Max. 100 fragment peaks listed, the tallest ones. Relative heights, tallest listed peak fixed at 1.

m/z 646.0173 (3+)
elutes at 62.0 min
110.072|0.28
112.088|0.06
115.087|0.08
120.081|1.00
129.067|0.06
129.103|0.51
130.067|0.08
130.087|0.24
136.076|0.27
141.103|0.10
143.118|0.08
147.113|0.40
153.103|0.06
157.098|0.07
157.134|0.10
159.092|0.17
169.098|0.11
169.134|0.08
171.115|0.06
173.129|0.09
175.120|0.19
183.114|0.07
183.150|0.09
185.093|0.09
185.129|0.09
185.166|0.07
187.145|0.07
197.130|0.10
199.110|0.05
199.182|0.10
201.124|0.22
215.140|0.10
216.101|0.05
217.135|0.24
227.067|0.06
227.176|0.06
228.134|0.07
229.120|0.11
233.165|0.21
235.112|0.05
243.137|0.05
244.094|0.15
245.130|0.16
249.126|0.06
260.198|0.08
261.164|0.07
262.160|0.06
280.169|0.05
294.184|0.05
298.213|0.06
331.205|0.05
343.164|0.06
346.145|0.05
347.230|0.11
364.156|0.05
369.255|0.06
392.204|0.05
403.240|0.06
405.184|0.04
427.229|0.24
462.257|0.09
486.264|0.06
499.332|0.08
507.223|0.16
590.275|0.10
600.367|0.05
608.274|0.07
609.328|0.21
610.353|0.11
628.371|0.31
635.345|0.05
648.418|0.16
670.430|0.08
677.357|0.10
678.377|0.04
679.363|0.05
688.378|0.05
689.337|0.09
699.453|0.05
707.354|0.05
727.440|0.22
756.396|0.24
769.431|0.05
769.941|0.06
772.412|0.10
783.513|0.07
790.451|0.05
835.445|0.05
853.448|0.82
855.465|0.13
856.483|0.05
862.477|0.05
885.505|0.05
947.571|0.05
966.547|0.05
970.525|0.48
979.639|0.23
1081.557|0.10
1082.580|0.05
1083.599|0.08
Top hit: KLGTVEVQDLPFFDTVK (low); KIGTVEVQDLPFFDTVK (low)
The sequence fits with Ile and with Leu.
Peak identities (first sequence): 147.113 y1 +K; 347.230 y3 +TV; 462.257 y4 +D; 609.328 y5 +F; 756.396 y6 +F; 853.448 y7 +P; 427.229 y7++; 966.547 y8 +L; 1081.557 y9 +D; 499.332 b5; 628.371 b6 +E; 727.440 b7 +V; 970.525 b9 +QD; 1083.599 b10 +L; 129.103 y1-H2O; 130.087 y1-NH3; 835.445 y7-H2O; 141.103 b3-H2O++; 610.353 b6-H2O; 343.164 internal-VQD; 507.223 internal-PFFD; 608.274 internal-PFFDT; 120.081 imm. F

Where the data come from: Digest: trypsin. Fragmentation: HCD.